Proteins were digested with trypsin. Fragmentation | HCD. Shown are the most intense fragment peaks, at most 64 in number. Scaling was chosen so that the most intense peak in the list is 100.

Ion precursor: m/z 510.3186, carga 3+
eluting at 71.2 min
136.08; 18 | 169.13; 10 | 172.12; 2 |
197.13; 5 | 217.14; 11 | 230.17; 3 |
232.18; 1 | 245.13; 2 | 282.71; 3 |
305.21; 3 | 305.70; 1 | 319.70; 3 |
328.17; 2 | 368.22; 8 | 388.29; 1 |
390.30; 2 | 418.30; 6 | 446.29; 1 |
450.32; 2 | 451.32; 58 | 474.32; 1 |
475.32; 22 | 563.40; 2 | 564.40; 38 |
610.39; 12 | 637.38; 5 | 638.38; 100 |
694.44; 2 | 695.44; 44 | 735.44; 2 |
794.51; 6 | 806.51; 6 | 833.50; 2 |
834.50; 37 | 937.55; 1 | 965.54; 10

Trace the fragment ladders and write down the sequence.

In neutral form, the 3+ precursor at m/z 510.3186 has a mass of 1527.934 Da.

From the C-terminus, the y series, with water plus one proton (19.018) as its origin:
y1 451.32: +432.30 = K(+304.21)
y2 564.40: +113.08 = L/I
y3 695.44: +131.04 = M
y4 794.51: +99.07 = V
From: last y ion; to: whole peptide (MH+); difference: 734.43 = a stretch of undetermined residues

b ladder as read from the N-terminus, with a proton (1.007) as the base:
b1 418.30: +417.29 = L/I with the terminal +304.21
b2 475.32: +57.02 = G
b3 638.38: +163.06 = Y
b4 735.44: +97.06 = P
b5 834.50: +99.06 = V
b6 965.54: +131.04 = M
MH+ minus water minus the last b ion: 545.39 = maybe K(+304.21) + L/I; order not shown

Peptide: [TMTpro]-IGYPVMIK[TMTpro] | calculated mass: 1527.934 Da. The mass differences alone cannot distinguish L from I.

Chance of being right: 0.99
Assignments:
  136.08 imm. Y
  169.13 int. PV-CO
  197.13 int. PV
  217.14 int. MI-CO
  245.13 int. MI
  282.71 y2^2+
  305.21 cleaved tag
  328.17 int. PVM
  390.30 a1
  418.30 b1
  446.29 y5^2+
  451.32 y1
  475.32 b2
  564.40 y2
  610.39 a3
  638.38 b3
  695.44 y3
  735.44 b4
  794.51 y4
  806.51 a5
  834.50 b5
  937.55 a6
  965.54 b6